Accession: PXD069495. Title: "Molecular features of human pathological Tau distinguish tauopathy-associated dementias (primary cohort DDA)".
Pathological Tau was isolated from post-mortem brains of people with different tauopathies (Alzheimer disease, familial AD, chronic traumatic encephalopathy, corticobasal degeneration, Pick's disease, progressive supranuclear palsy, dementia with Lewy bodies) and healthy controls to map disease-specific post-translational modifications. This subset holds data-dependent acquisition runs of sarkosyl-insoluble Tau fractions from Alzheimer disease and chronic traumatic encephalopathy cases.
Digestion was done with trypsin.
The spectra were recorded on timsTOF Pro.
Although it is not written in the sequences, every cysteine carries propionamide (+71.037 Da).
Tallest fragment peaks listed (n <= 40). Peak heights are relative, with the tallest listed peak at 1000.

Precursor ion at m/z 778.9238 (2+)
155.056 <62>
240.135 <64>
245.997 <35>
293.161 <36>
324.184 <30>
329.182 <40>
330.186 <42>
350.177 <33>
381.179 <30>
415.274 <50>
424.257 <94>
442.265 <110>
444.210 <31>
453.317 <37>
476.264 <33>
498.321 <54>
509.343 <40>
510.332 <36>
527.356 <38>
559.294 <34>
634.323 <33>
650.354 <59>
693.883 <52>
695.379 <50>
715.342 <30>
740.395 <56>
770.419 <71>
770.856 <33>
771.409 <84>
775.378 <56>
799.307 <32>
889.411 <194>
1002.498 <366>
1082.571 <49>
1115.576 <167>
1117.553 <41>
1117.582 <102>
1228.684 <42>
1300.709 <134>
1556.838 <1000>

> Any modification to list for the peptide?
None to report.

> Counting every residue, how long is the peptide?
Number of residues: 15.

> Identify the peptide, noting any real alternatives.
GISALLLNQGDGDRK 99%

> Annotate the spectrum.
775.378: y_7, 889.411: y_8 +N, 1002.498: y_9 +L, 1115.576: y_10 +L, 1228.684: y_11 +L, 650.354: y_12++ +A, 693.883: y_13++ +S, 329.182: b_4, 442.265: b_5 +L, 1082.571: b_11, 240.135: b_3-H2O, 424.257: b_5-H2O, 770.419: precursor-NH3++, 1556.838: precursor

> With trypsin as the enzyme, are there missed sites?
Cleavage did not occur after R14; the total is 1.

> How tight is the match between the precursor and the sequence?
We calculate m/z 778.9232, so the error is +0.8 ppm.